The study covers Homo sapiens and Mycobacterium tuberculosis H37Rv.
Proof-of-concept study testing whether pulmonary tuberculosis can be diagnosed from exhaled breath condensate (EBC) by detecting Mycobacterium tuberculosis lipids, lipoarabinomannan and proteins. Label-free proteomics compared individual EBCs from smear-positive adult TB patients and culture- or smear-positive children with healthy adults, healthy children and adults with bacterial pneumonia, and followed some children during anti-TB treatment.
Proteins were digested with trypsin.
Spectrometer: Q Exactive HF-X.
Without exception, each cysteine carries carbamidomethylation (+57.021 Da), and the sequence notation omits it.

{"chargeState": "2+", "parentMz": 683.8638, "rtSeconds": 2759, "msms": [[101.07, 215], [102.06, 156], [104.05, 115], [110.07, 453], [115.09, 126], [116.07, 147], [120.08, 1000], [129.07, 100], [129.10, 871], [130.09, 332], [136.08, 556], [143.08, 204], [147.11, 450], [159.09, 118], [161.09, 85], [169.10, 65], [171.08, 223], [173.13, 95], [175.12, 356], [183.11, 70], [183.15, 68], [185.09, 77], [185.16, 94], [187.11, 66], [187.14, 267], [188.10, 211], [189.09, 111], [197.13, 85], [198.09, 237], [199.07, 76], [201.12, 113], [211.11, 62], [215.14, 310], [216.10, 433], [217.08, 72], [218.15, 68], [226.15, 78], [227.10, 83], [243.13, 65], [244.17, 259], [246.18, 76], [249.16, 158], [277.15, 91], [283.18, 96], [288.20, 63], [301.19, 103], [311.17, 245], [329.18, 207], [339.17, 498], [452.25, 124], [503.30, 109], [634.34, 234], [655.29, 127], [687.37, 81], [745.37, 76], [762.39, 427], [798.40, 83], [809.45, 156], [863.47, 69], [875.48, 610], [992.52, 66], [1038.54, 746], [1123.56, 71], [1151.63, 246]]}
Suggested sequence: NTLYLQMGSLRA
Estimated probability: 99%
Mods: none | Mass error: +4.1 ppm | Share of listed intensity explained: 36% | Cleavages seen: 6 of 11 | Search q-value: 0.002 | Measured neutral mass: 1365.713 Da | Residues whose order the peaks leave open: N1-T2, G8-A12
Assignments:
- 101.07: immonium Q
- 104.05: immonium M
- 136.08: immonium Y
- 188.10: a2
- 198.09: b2-H2O
- 199.07: b2-NH3
- 216.10: b2
- 301.19: a3
- 311.17: b3-H2O
- 329.18: b3
- 503.30: y5
- 634.34: y6
- 745.37: y7-NH3
- 762.39: y7
- 875.48: y8
- 1038.54: y9
- 1151.63: y10